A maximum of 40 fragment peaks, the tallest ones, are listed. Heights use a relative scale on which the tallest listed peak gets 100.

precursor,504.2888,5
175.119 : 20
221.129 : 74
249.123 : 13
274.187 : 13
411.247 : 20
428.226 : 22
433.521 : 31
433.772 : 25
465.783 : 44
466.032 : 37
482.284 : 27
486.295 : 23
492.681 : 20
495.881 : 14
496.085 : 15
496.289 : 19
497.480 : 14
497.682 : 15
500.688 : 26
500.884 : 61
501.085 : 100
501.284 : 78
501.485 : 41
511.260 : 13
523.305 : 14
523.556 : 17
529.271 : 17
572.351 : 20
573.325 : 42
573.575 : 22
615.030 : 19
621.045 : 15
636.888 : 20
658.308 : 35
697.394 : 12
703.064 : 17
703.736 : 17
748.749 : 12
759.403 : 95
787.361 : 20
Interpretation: ARAETEELIRERVRQVVAHVR
Estimated probability: 90%
Molecular formula: C106H185N39O32
Monoisotopic mass: 2516.4048 Da
From protein: Protein PML (PML, P29590)
Protein's organism: Homo sapiens
Observed mass: 2516.408 Da
Stretches of unproven order: A1-E4, L8-V17
Labelled peaks: {"precursor-17^5 13C": 501.085, "precursor-17^5 13C2": 501.284, "precursor-17^5": 500.884, "precursor-17^5 13C3": 501.485, "b6": 658.308, "y4": 482.284, "precursor-18^5": 500.688, "b4": 428.226, "y1": 175.119, "y3": 411.247, "b7": 787.361, "b18^3": 703.064, "b5": 529.271, "b5-18": 511.260, "y2": 274.187, "y17^3": 697.394, "b19^3": 748.749}

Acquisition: Biological source: Homo sapiens. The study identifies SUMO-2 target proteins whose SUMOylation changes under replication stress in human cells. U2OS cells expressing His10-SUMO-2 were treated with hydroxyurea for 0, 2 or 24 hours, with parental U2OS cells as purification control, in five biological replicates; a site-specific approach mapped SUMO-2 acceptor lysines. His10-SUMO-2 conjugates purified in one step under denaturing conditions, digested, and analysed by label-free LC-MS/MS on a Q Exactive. The sample: strain: U2OS; treatment: untreated; time: 0 h; extract: His10-SUMO-2 conjugate purification (denaturing). Cleavage enzyme: trypsin. Fragmented using HCD.